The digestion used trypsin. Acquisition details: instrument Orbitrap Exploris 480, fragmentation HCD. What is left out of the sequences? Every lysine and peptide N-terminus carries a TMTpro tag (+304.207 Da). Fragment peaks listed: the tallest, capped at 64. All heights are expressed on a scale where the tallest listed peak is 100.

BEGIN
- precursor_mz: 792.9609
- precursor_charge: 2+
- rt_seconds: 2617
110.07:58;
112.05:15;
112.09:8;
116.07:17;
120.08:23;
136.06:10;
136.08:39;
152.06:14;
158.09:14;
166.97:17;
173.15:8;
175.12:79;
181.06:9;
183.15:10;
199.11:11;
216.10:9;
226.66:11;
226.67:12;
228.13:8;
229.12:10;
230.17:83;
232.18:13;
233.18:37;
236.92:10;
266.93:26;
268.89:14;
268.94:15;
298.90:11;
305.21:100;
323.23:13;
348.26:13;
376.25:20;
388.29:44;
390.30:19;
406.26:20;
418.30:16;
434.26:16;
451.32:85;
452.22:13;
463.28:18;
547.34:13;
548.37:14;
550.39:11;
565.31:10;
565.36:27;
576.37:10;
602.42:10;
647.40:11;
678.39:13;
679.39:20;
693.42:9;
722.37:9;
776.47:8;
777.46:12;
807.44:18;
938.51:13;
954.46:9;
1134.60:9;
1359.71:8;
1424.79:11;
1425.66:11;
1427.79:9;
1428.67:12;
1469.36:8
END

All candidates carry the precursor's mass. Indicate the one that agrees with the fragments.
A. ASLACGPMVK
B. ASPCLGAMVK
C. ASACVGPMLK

Pick A, ASLACGPMVK.

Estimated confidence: 99%
Fragment ions: 305.21 -> whole tag, 348.26 -> a1, 376.25 -> b1, 451.32 -> y1, 463.28 -> b2, 548.37 -> a3, 550.39 -> y2, 576.37 -> b3, 647.40 -> b4, 807.44 -> b6, 938.51 -> y6, 1134.60 -> b9